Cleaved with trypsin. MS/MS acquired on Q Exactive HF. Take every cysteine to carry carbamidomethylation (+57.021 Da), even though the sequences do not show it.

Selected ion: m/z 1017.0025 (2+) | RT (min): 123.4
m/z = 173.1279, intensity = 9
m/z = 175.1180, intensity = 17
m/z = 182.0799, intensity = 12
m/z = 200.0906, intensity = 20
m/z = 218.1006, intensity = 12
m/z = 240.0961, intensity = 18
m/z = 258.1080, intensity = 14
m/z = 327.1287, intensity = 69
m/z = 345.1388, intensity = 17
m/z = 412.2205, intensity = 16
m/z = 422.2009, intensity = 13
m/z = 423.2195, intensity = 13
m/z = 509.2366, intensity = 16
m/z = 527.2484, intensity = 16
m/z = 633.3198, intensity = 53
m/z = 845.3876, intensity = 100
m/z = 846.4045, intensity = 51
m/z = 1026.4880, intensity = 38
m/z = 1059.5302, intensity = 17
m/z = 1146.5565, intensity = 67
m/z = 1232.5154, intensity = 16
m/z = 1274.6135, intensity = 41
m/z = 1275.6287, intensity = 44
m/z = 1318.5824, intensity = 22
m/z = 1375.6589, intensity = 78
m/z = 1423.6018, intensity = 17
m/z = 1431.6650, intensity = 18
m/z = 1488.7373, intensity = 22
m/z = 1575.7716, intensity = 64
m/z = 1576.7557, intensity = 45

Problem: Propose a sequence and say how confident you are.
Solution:
  EQSISITGASTLPDTEVER (0.99)

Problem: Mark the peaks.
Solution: y1 (175.1180), b2-H2O (240.0961), b2 (258.1080), b3-H2O (327.1287), b3 (345.1388), b5-H2O (527.2484), y5 (633.3198), y7 (845.3876), y9 (1059.5302), y10 (1146.5565), y12 (1274.6135), y13 (1375.6589), y14 (1488.7373), y15 (1575.7716)

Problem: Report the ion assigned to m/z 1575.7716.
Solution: The peak at m/z 1575.7716 belongs to y15, i.e. the last 15 residues (SITGASTLPDTEVER), charge 1+.

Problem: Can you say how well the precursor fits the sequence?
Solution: By calculation the m/z is 1017.0053, which means an error of -2.8 ppm.

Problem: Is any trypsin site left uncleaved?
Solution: The peptide contains none.

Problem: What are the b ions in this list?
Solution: b2 and b3.